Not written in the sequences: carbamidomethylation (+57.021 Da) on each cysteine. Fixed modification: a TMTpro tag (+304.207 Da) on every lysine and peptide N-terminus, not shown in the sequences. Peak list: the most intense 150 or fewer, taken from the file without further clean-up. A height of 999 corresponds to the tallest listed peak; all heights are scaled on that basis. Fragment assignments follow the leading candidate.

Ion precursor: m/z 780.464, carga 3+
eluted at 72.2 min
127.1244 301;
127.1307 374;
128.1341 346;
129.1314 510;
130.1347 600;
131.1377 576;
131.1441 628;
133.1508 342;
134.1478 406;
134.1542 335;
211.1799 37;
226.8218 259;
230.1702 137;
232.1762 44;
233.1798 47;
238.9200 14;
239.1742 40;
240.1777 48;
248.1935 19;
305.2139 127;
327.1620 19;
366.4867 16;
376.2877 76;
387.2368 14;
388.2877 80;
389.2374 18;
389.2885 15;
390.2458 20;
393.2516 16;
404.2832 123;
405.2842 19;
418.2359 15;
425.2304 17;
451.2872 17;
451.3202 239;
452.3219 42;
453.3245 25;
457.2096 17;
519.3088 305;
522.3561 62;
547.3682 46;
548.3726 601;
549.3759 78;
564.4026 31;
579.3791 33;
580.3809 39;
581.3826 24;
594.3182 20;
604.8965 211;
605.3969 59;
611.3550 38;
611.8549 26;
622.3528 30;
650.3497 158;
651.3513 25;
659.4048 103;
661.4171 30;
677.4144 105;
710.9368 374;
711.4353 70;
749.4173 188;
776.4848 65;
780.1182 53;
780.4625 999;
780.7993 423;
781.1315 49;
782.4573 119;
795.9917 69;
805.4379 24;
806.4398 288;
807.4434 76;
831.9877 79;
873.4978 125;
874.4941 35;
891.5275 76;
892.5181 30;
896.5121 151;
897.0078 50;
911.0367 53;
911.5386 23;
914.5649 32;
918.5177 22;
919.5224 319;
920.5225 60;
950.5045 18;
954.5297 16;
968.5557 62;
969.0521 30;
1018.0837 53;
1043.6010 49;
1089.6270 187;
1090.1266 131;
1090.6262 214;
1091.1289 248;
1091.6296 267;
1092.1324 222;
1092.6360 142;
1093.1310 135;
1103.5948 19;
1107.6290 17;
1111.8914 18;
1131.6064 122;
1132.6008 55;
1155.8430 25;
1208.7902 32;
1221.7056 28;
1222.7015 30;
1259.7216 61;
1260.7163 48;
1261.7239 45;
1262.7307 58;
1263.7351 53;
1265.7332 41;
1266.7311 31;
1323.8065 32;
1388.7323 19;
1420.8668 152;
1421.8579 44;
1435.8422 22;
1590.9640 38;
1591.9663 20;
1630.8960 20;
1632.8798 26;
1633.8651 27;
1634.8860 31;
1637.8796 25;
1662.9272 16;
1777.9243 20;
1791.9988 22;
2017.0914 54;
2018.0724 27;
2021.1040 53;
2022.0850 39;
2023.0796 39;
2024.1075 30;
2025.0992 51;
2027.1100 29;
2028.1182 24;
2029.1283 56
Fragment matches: 127.12 reporter, 127.13 reporter, 128.13 reporter, 129.13 reporter, 130.13 reporter, 131.14 reporter, 131.14 reporter, 133.15 reporter, 134.15 reporter, 134.15 reporter, 305.21 cleaved tag, 376.29 a1, 404.28 b1, 405.28 b1 13C, 451.32 y1, 452.32 y1 13C, 453.32 y1 13C2, 519.31 b2, 548.37 y2, 549.38 y2 13C, 604.90 y5^2, 605.40 y5^2 13C, 622.35 a3, 650.35 b3, 651.35 b3 13C, 659.40 y3-18, 661.42 int. KVE, 677.41 y3, 710.94 y7^2, 711.44 y7^2 13C, 749.42 b4, 776.48 y4, 780.46 precursor^3, 780.80 precursor^3 13C, 781.13 precursor^3 13C2, 782.46 b9^2, 795.99 y9^2, 806.44 b5, 807.44 b5 13C, 831.99 b10^2, 873.50 int. PDKVE, 874.49 int. PDKVE 13C, 891.53 a6, 896.51 b11^2, 897.01 b11^2 13C, 911.04 y11^2, 911.54 y11^2 13C, 919.52 b6, 920.52 b6 13C, 968.56 y12^2, 969.05 y12^2 13C, 1131.61 b8, 1132.60 b8 13C, 1208.79 y5, 1323.81 y6, 1420.87 y7, 1421.86 y7 13C, 1590.96 y9, 1591.97 y9 13C
Sequences that fit:
1) VDMVGLPDKVEPK, probability 0.99
Mods: only the fixed ones | Elemental formula: C87[13C]21H182N18[15N]6O29S | Explained intensity: 73% | Backbone bonds with an ion: 12 of 12 | Protein match: TonB-like protein (Bd0180, Q6MRB1) | Location: 53-65 | Residues whose order the peaks leave open: none

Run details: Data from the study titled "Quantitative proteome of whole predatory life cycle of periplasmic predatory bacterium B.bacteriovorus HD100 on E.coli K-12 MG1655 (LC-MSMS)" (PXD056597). Source species: Bdellovibrio bacteriovorus HD100. Experimental condition: strain: HD100 and K-12 MG1655; material: cell pellet; genotype: wild type; medium: Ca/HEPES buffer. Proteolytic enzyme: trypsin. Data acquired on Orbitrap Fusion Lumos.